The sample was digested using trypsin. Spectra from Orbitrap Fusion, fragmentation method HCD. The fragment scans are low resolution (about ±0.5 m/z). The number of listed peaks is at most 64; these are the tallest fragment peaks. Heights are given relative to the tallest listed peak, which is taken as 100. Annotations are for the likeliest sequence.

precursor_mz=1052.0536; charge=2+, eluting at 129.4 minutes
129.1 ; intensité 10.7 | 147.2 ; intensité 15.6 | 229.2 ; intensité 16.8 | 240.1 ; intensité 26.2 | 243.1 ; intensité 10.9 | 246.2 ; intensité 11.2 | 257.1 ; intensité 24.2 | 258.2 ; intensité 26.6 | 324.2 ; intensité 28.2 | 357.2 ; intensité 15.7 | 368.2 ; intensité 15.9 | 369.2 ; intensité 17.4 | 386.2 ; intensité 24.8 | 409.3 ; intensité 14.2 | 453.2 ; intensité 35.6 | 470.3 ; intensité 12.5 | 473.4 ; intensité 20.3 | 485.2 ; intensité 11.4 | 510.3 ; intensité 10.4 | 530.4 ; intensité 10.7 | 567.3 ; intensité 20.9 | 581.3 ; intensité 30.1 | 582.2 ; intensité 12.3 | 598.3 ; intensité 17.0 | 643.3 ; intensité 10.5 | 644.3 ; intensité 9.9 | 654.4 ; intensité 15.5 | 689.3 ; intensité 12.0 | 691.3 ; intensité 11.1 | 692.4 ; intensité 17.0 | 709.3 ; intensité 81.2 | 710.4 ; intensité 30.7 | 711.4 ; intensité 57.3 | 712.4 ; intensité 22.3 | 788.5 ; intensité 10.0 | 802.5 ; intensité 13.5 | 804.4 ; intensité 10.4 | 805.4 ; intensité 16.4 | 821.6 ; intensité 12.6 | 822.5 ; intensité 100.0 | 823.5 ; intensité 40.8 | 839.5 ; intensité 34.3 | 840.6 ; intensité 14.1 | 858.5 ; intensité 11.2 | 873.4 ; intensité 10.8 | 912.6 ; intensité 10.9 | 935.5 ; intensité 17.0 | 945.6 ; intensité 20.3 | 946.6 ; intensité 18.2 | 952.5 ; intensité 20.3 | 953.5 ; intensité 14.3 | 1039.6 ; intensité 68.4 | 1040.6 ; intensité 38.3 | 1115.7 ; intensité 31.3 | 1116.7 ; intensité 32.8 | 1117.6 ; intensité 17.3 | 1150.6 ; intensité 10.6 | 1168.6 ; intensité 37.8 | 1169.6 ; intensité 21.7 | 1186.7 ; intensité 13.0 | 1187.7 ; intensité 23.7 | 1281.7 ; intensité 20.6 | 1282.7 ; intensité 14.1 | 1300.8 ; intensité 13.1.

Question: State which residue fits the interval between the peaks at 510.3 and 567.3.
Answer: That is a gap of 57.0, so it matches glycine (G) (residue mass 57.0).

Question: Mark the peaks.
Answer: 147.2: y1 +K | 246.2: y2 +V | 409.3: y3 +Y | 510.3: y4 +T | 567.3: y5 +G | 654.4: y6 +S | 711.4: y7 +G | 839.5: y8 +Q | 952.5: y9 +I | 1039.6: y10 +S | 1168.6: y11 +E | 1281.7: y12 +L | 324.2: b3 +[-17.0265]-QLV | 453.2: b4 +E | 581.3: b5 +Q | 709.3: b6 +Q | 822.5: b7 +I | 935.5: b8 +L | 129.1: y1-H2O | 229.2: y2-NH3 | 1150.6: y11-H2O | 691.3: b6-H2O | 692.4: b6-NH3 | 804.4: b7-H2O | 805.4: b7-NH3 | 582.2: b5 isotope | 710.4: b6 isotope | 712.4: y7 isotope | 823.5: b7 isotope | 840.6: y8 isotope | 953.5: y9 isotope | 1040.6: y10 isotope | 1169.6: y11 isotope | 1282.7: y12 isotope

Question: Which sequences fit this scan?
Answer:
1. [-17.0265]-QLVEQQILESIQGSGTYVK, 99%

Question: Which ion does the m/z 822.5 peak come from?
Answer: That's b7 at m/z 822.5, in other words the first 7 residues (QLVEQQI), charge 1+.

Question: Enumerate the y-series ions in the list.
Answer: y1, y2, y3, y4, y5, y6, y7, y8, y9, y10, y11 and y12.